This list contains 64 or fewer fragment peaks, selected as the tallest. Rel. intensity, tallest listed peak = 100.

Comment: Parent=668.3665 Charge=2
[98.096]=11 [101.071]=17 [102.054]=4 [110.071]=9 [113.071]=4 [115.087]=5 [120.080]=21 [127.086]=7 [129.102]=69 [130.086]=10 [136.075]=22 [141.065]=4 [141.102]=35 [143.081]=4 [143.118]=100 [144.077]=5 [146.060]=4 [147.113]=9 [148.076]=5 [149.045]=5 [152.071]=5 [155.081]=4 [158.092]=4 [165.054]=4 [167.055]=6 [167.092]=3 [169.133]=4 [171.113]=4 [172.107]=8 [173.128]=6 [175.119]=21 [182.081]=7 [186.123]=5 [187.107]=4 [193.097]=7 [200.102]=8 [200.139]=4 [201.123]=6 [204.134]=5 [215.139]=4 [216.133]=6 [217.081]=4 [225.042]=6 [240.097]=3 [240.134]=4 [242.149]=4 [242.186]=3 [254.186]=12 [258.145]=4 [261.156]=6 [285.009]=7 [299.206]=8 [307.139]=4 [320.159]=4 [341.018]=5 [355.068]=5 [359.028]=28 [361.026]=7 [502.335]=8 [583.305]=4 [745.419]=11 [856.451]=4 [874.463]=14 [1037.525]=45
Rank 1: [Carbamidomethyl]-LKYENELTLR
Probability correct: 85%
Modified residues: carbamidomethylation on the N-terminus
Theoretical neutral mass: 1334.7194 Da
Explained intensity: 36%
Bonds covered: 6 of 9
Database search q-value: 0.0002
Neutral mass: 1334.718 Da
Residues the ladder does not order: N5-E6, L7-L9
Peak assignments: [(102.054, "imm E"), (136.075, "imm Y"), (143.118, "a1"), (158.092, "y1-NH3"), (171.113, "b1"), (175.119, "y1"), (299.206, "b2"), (502.335, "y4"), (745.419, "y6"), (856.451, "y7-H2O"), (874.463, "y7"), (1037.525, "y8")]

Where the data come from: Experimental condition: genotype: wild type. Enzymatic digestion was performed using trypsin. The experiment used HCD for fragmentation.